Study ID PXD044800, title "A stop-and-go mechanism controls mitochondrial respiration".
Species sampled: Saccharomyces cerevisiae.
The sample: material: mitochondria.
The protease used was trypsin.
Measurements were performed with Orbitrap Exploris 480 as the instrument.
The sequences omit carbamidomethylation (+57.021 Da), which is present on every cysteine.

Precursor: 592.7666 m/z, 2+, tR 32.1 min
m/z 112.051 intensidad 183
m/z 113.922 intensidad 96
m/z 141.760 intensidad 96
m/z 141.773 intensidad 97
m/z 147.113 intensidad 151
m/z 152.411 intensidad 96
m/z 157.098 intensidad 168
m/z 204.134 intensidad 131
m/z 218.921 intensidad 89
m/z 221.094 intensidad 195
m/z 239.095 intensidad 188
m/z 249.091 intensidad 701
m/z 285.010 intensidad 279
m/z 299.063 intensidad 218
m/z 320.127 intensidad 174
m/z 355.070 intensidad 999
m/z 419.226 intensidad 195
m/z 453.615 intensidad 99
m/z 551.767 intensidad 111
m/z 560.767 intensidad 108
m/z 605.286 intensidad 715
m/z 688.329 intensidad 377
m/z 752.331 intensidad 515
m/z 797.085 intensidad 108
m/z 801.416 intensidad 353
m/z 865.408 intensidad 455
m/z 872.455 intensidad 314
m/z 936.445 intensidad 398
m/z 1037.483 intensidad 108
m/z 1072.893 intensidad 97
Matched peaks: 147.113 y1; 204.134 y2; 221.094 a2; 249.091 b2; 320.127 b3; 419.226 y5; 560.767 prec-CH4SO(2+); 605.286 y7; 688.329 y8-CH4SO; 752.331 y8; 801.416 y9-CH4SO; 865.408 y9; 936.445 y10; 1037.483 y11
Top candidate: M[Oxidation]TALM[Oxidation]GESGAGK
Match confidence: almost certain, 99%
Alternative assignments: none in contention
PTMs: oxidation on M1 and oxidation on M5 | Precursor mass error: -2.2 ppm | Share of listed intensity explained: 59% | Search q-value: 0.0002 | Stretches of unproven order: G6-E7, S8-A10